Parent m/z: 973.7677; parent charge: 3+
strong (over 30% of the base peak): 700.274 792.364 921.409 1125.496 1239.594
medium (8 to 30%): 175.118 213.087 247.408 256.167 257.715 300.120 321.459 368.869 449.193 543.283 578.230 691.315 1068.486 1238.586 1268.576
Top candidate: TPEENEPTQLEGGPDSLGFETLENC[+57.0215]R [0.90]
Error: -2.2 ppm | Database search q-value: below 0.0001 | Protein's organism: Homo sapiens | Precursor neutral mass: 2918.281 Da | Order not fixed by the main ion series: T1-E6, P7-E11, G12-S16, N24-C25
Annotation: 175.118 y1, 213.087 PD internal, 300.120 PDS internal, 449.193 y3, 578.230 y4, 691.315 y5, 700.274 b6, 792.364 y6, 921.409 y7, 1068.486 y8, 1125.496 y9, 1238.586 y10, 1268.576 b11

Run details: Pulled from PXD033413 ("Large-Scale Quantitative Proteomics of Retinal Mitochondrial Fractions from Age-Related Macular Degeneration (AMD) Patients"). The specimen is from Homo sapiens. Sample details: material: retinal pigment epithelium, organelle-enriched fraction; clinical group: early AMD (Minnesota Grading System stage 2). Digestion was done with trypsin. Measurements were performed with Orbitrap Fusion Lumos as the instrument.